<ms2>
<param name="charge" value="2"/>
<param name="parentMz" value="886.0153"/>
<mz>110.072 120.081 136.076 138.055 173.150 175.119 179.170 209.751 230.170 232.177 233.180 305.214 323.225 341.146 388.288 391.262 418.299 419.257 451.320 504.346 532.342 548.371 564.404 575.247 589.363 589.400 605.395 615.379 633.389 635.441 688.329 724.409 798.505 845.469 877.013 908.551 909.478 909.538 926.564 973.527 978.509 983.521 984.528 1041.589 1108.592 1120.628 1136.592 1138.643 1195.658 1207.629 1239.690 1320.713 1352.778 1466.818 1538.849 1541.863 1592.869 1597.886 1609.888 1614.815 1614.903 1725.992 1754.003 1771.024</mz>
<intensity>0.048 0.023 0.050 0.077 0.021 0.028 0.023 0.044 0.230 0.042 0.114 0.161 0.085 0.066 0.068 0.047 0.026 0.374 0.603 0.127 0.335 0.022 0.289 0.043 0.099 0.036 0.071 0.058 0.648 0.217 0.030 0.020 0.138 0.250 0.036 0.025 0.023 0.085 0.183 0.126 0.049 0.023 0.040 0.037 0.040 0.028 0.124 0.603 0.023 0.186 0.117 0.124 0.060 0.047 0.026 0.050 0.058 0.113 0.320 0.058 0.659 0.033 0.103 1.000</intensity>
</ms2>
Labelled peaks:
451.320	y1+ +K[+304.2071]
564.404	y2+ +L
635.441	y3+ +A
798.505	y4+ +Y
926.564	y5+ +Q
1041.589	y6+ +D
1138.643	y7+ +P
1239.690	y8+ +T
1352.778	y9+ +L
419.257	b1+ +[+304.2071]-N
532.342	b2+ +L
633.389	b3+ +T
845.469	b5+ +PD
973.527	b6+ +Q
1136.592	b7+ +Y
1207.629	b8+ +A
1320.713	b9+ +L
909.538	y5-NH3+
1120.628	y7-H2O+
615.379	b3-H2O+
391.262	a1+
504.346	a2+
605.395	a3+
1108.592	a7+
877.013	p-H2O++
1771.024	p+
341.146	int(PDQ)
575.247	int(PDQYA)
688.329	int(PDQYAL)
136.076	Y immonium
305.214	cleaved tag
Assignment: [+304.2071]-NLTPDQYALK[+304.2071]
Chance of being right: 0.99
Bonds covered: 9 of 9
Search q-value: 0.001
Species: Python bivittatus
Specificity: one end was not made by the enzyme
Order taken from the database: none

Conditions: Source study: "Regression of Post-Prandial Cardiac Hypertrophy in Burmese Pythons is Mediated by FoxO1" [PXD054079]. organism=Python bivittatus. Recorded for this sample: material: heart ventricle tissue; mixed: pooled feeding timepoints (TMT multiplex). The proteins underwent trypsin digestion. Instrument | Q Exactive HF-X. Fragment m/z values are singly charged equivalents where a charge could be assigned, and as recorded otherwise.